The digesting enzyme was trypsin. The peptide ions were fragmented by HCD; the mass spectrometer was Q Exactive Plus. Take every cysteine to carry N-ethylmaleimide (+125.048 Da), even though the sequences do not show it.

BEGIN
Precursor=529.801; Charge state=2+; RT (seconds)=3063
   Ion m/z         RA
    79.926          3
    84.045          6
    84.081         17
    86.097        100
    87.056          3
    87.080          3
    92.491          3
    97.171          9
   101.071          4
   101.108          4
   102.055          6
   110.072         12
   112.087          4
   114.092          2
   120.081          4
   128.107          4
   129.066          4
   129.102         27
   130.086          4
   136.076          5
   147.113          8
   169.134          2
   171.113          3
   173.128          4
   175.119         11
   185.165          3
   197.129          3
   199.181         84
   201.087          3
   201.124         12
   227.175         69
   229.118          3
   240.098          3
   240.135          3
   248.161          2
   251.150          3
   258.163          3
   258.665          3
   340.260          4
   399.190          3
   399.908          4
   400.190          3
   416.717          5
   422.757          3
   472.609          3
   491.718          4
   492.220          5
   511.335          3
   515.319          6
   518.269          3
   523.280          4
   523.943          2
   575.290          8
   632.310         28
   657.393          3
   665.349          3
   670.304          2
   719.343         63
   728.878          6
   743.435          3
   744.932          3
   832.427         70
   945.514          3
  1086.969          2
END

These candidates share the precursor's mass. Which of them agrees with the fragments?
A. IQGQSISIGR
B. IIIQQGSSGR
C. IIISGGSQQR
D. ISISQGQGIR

Answer C: IIISGGSQQR. The number of matched b and y ions is 2 for A, 7 for B, 10 for C and 3 for D.

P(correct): 99%
Peak annotations: y1 at 175.119; y4 at 518.269; y5 at 575.290; y6 at 632.310; y7 at 719.343; y8 at 832.427; y8 2+ at 416.717; y9 at 945.514; b2 at 227.175; b3 at 340.260; a2 at 199.181; internal-IS-CO at 173.128; internal-IS at 201.124; imm. Q-NH3 at 84.045; imm. L/I at 86.097; imm. Q at 101.071; imm. R-NH3 at 112.087